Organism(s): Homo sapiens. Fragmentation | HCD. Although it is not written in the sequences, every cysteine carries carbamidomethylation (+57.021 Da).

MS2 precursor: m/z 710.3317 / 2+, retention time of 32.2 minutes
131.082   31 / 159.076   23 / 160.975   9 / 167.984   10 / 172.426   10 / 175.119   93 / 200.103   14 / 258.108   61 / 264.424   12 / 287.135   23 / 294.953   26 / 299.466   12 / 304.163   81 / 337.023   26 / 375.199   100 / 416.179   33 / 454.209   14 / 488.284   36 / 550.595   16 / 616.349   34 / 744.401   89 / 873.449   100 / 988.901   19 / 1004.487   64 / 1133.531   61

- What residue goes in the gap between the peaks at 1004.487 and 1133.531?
  The gap amounts to 129.044; the matching residue is glutamate (E) at residue mass 129.043.

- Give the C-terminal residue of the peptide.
  Arginine (R).

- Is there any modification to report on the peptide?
  No reportable modification.

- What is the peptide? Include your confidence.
  SAQEMEQQLAER [confident]

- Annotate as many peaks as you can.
  131.082 → a2
159.076 → b2
175.119 → y1
200.103 → internal AQ
258.108 → internal QE
287.135 → b3
304.163 → y2
375.199 → y3
416.179 → b4
488.284 → y4
616.349 → y5
744.401 → y6
873.449 → y7
1004.487 → y8
1133.531 → y9

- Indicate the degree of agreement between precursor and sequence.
  The calculated m/z comes out at 710.3303, for an error of +2.0 ppm.